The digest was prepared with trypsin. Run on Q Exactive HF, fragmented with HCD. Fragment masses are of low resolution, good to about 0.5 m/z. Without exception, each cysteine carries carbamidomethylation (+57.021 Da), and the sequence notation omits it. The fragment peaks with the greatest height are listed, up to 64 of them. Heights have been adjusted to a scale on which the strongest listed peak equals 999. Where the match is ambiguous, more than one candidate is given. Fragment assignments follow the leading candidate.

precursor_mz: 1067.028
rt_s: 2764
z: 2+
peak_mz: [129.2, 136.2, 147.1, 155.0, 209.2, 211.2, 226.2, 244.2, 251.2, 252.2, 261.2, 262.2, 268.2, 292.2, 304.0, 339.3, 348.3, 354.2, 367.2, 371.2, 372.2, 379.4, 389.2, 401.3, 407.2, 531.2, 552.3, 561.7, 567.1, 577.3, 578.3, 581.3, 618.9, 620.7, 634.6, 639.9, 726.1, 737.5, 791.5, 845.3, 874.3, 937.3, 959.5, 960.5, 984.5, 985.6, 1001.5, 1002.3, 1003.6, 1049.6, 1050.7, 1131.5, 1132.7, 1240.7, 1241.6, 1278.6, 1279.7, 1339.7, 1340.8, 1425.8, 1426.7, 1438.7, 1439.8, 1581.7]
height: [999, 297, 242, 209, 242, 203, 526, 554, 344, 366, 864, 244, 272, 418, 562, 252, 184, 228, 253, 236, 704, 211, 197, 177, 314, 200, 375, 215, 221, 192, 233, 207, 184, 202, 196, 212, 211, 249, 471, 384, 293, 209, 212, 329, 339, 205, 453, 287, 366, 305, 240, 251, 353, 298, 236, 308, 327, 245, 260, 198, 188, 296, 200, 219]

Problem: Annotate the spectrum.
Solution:
147.1 y1
261.2 y2
389.2 y3
552.3 y4
1132.7 y10
1425.8 y12
304.0 b3
845.3 b8
1001.5 b9
1581.7 b15
791.5 b15^2
129.2 y1-18
371.2 y3-18
577.3 b6-18
984.5 b9-17
1240.7 a12
1339.7 a13
567.1 y10^2 or a6
578.3 b11^2 or b6-17
136.2 immonium Y
985.6 b9-17 iso1
1002.3 b9 iso1
1426.7 y12 iso1

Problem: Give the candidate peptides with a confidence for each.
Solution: {"MGDFGSIHRPGIVVDYQNK": "99%"}

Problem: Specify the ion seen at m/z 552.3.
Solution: That peak, m/z 552.3, is y4: the last 4 residues (YQNK), charge 1+.